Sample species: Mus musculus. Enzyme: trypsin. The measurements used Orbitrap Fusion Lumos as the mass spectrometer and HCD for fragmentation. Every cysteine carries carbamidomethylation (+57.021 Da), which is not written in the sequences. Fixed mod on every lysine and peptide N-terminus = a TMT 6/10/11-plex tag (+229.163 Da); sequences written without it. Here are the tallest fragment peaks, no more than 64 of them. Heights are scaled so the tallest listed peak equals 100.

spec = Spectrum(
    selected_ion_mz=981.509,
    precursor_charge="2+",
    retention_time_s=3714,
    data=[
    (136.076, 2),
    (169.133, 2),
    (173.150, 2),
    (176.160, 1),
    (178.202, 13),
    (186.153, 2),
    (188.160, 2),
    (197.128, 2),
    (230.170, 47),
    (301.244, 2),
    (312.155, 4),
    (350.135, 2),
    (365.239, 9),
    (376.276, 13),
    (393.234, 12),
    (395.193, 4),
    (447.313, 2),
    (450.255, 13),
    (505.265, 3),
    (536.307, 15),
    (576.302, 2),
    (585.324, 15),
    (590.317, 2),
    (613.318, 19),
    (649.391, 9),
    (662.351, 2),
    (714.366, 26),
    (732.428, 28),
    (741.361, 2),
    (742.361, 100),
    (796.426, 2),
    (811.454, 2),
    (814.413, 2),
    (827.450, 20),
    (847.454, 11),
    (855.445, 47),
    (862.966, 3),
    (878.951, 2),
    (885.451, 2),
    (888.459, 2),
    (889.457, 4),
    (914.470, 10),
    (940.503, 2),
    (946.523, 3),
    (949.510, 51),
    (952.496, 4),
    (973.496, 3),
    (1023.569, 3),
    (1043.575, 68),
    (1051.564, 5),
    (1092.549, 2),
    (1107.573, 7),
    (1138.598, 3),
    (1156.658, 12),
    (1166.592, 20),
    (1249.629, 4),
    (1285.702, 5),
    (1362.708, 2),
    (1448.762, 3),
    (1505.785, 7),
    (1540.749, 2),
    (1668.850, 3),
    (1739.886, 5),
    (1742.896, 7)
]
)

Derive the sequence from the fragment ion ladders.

Neutral precursor mass: 1961.003 Da, from m/z 981.509 at charge 2+.

y ladder (C-terminus first), start = water + proton (19.018):
y1 376.276: +357.258 = K(+229.16)
y2 536.307: +160.031 = C(+57.02)
y3 649.391: +113.084 = L/I
y4 796.426: +147.035 = M(+15.99)
y(n) 1107.573: +311.147 = a gap of unknown composition
The whole peptide (MH+) lies 854.44 above the last y ion, matching a gap of unknown composition

b ions, from the N-terminus, starting at a proton (1.007):
b1 393.234: +392.227 = Y with the terminal +229.16
b2 450.255: +57.021 = G
b3 613.318: +163.063 = Y
b4 742.361: +129.043 = E
b5 855.445: +113.084 = L/I
b6 952.496: +97.051 = P
b7 1051.564: +99.068 = V
b8 1166.592: +115.028 = D

Peptide matched to the spectrum: YGYEIPVDM(+15.99)LCK, computed mass 1961.004 Da. These steps cannot tell L from I.

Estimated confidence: 0.99
Annotated peaks: 376.276 -> y1, 536.307 -> y2, 649.391 -> y3, 796.426 -> y4, 1107.573 -> y7, 393.234 -> b1, 450.255 -> b2, 613.318 -> b3, 742.361 -> b4, 855.445 -> b5, 952.496 -> b6, 1051.564 -> b7, 1166.592 -> b8, 732.428 -> y4-CH4SO, 847.454 -> y5-CH4SO, 946.523 -> y6-CH4SO, 1043.575 -> y7-CH4SO, 1156.658 -> y8-CH4SO, 1285.702 -> y9-CH4SO, 1448.762 -> y10-CH4SO, 1505.785 -> y11-CH4SO, 1249.629 -> b9-CH4SO, 1362.708 -> b10-CH4SO, 365.239 -> a1, 585.324 -> a3, 714.366 -> a4, 827.450 -> a5, 1023.569 -> a7, 1138.598 -> a8, 949.510 -> parent-CH4SO++, 169.133 -> int. PV-CO, 197.128 -> int. PV, 312.155 -> int. PVD, 350.135 -> int. GYE, 136.076 -> imm. Y, 230.170 -> tag ion